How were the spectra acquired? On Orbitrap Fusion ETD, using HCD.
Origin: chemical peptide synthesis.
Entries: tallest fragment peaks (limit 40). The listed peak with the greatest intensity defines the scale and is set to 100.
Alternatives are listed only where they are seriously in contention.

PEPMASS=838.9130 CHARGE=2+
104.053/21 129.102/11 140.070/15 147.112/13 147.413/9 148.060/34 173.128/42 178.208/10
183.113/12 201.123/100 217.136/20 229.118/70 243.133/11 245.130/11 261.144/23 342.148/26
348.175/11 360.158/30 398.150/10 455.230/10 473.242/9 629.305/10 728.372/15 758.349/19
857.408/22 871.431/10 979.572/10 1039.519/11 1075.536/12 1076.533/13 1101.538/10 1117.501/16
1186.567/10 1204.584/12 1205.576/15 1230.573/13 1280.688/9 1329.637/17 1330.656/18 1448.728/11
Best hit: EVMLETYNHLVSLE
Estimated confidence: very strong, 99%
Chemical formula: C74H117N17O25S
Share of listed intensity explained: 68%
Bonds covered: 9 of 13
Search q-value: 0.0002
Measured neutral mass: 1675.811 Da
Specificity: one end was not made by the enzyme
Stretches of unproven order: E1-V2, T6-H9
Explained peaks:
ion	m/z
a(2)	201.123
b(2)	229.118
y(1)	148.060
b(3)	360.158
b(3)-H2O	342.148
y(2)	261.144
M immonium	104.053
ML-CO internal	217.136
b(11) 13C	1330.656
b(11)	1329.637
b(9)	1117.501
y(10) 13C	1205.576
b(10)	1230.573
y(9) 13C	1076.533
y(10)	1204.584
y(9)	1075.536
ML internal	245.130
y(2)-H2O	243.133
y(12)	1448.728
y(3)	348.175
b(4)-H2O	455.230
y(10)-H2O	1186.567
b(4)	473.242